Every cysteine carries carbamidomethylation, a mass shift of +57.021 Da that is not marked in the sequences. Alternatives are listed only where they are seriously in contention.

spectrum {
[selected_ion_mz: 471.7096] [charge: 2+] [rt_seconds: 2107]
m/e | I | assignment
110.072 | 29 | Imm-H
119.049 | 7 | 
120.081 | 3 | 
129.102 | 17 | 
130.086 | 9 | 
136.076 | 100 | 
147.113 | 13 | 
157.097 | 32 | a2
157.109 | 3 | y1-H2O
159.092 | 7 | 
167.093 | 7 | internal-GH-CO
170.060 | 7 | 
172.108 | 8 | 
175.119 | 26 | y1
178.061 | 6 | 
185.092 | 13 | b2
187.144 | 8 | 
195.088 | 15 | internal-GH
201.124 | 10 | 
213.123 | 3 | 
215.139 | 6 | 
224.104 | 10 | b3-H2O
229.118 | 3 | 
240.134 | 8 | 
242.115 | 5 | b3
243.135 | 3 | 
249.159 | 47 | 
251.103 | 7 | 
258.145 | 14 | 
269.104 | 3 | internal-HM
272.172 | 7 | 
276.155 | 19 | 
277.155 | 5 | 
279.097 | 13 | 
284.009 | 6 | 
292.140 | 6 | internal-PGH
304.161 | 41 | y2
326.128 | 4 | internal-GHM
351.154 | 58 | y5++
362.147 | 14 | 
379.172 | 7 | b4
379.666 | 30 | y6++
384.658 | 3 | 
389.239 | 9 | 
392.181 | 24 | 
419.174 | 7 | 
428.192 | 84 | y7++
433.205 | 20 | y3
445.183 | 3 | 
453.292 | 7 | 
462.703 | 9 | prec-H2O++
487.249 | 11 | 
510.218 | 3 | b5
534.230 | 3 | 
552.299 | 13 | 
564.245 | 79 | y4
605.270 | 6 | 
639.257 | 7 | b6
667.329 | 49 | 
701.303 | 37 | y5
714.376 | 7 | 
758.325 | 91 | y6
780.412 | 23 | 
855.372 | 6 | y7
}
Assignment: SPGHMEER
Reliability: secure
Modified residues: none
Molecular formula: C37H59N13O14S
Calculated monoisotopic mass: 941.4025 Da
Mass error: +2.3 ppm
Source protein: Serpin B13 (SERPINB13, Q9UIV8)
Order not fixed by the main ion series: none

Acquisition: Sampled organism(s): Homo sapiens. The fragmentation method was HCD.